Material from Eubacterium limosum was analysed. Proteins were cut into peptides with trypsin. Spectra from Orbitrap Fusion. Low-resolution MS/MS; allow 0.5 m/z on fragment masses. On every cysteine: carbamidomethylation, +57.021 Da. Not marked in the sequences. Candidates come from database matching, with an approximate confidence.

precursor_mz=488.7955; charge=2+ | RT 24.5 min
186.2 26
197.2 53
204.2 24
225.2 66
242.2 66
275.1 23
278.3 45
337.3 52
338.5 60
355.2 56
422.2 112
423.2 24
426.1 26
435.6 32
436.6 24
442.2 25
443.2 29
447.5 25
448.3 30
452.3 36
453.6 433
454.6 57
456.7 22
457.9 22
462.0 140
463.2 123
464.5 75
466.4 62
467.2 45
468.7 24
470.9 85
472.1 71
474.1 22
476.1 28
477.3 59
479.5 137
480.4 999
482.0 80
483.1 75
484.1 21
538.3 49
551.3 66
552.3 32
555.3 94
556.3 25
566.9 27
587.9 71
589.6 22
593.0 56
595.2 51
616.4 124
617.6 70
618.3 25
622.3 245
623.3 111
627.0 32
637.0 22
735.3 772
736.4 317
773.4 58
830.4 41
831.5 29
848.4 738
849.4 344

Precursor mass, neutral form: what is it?
Subtract 1.00728 from the m/z and multiply the result by 2: 975.576 Da.

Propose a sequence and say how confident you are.
KLIAEFAGK
Assignment confidence: 99%

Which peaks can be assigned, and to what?
y2 = 204.2 | b2-NH3 = 225.2 | b2 = 242.2 | y3 = 275.1 | b3-H2O = 337.3 | b3 = 355.2 | y4 = 422.2 | y4 13C = 423.2 | precursor-H2O^2 = 479.5 | b5-NH3 = 538.3 | y5 = 551.3 | y5 13C = 552.3 | b5 = 555.3 | b5 13C = 556.3 | y6 = 622.3 | y6 13C = 623.3 | y7 = 735.3 | y7 13C = 736.4 | b7 = 773.4 | y8 = 848.4 | y8 13C = 849.4

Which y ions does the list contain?
y2, y3, y4, y5, y6, y7 and y8.

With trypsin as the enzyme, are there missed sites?
Count: 1. Location: after K1.